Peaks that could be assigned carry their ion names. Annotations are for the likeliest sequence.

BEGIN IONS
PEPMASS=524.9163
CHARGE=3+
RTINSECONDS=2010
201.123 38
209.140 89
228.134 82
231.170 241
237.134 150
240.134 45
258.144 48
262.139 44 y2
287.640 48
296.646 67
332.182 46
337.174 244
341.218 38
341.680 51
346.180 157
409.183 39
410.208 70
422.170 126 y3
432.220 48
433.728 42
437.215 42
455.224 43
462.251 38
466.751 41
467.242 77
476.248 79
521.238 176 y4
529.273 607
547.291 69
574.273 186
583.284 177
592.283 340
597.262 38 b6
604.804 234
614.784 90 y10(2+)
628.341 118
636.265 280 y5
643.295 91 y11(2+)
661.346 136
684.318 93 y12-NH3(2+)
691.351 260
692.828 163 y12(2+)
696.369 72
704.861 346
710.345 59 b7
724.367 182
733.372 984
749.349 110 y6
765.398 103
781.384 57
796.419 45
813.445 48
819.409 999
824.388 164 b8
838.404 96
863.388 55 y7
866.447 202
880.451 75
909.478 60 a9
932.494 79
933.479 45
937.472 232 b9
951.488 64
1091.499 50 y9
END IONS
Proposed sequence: STVGHDLNLDVC(+57.02)S(+27.99)K (confidence 90%)
Modified residues: carbamidomethylation on C12 and formylation on S13
Elemental formula: C64H105N19O25S
Error: +1.3 ppm
Intensity explained: 20%
Bond coverage: 11 of 13
Residues whose order the peaks leave open: S1-T2, S13-K14

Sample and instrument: Digestion: trypsin. Fragmentation: HCD; instrument: Orbitrap Exploris 480.